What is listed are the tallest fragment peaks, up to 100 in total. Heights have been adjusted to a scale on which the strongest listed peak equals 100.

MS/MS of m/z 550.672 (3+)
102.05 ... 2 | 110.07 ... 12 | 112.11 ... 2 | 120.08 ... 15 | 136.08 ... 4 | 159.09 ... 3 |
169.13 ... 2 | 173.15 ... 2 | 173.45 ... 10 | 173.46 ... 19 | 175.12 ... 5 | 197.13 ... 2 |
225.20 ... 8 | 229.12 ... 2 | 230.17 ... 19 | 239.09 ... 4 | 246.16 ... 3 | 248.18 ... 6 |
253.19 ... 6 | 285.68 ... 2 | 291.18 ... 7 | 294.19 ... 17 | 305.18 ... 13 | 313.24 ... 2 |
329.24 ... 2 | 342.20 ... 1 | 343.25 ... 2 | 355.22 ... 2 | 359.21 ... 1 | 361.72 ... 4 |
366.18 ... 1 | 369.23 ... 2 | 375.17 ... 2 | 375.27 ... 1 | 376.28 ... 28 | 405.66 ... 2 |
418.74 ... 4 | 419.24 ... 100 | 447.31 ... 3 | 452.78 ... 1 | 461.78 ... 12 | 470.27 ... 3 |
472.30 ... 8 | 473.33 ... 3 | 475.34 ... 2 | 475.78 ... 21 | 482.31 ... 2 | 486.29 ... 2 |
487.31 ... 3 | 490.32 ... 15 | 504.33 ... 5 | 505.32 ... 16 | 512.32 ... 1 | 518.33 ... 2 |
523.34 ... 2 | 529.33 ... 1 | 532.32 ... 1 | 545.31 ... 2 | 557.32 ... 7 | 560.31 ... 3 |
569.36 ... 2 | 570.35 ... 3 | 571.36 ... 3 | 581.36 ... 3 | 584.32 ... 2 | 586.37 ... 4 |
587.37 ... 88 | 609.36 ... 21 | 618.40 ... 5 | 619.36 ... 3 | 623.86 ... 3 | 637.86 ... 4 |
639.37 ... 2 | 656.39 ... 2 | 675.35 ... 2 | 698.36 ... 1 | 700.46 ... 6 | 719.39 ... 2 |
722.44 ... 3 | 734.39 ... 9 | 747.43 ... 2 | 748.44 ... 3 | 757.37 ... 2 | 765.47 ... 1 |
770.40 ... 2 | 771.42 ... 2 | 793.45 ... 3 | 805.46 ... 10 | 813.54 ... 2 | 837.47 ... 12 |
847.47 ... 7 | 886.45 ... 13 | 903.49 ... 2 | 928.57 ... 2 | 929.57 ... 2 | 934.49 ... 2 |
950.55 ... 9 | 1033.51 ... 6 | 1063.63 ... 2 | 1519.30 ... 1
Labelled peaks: 419.24 b5++ | 587.37 y3+ | 376.28 y1+ | 609.36 b3+ | 475.78 b6++ | 230.17 intact tag | 294.19 y3++ | 490.32 y2+ | 305.18 b3++ | 110.07 imm H | 837.47 b5+ | 950.55 b6+ | 472.30 b2+ | 700.46 y4+ | 361.72 b4++ | 581.36 a3+ | 722.44 b4+ | 570.35 y3-NH3+ | 1063.63 b7+ | 229.12 IN(deam) internal | 285.68 y3-NH3++ | 929.57 y6+ M+1 | 102.05 imm E | 928.57 y6+ | 569.36 y3-H2O+ | 813.54 y5+ | 359.21 b1+ | 342.20 IN(deam)L internal | 532.32 b7++ | 366.18 HIN(deam) internal
Call: (tmt)-ELHIN(deam)LIPNK(tmt)
ID confidence: near certain, 99%
Formula: C70[13C]8H130N16[15N]2O20
Calculated monoisotopic mass: 1648.9918 Da
Intensity explained: 59%
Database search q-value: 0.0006
Neutral mass: 1648.994 Da
Order not shown by the fragments: none

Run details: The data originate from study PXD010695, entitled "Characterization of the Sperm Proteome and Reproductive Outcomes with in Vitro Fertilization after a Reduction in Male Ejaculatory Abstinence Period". Species of origin: Homo sapiens. Sample conditions: material: sperm from semen; clinical group: normal. The digesting enzyme was trypsin. The fragmentation method was HCD, and the measurements were made on Orbitrap Fusion.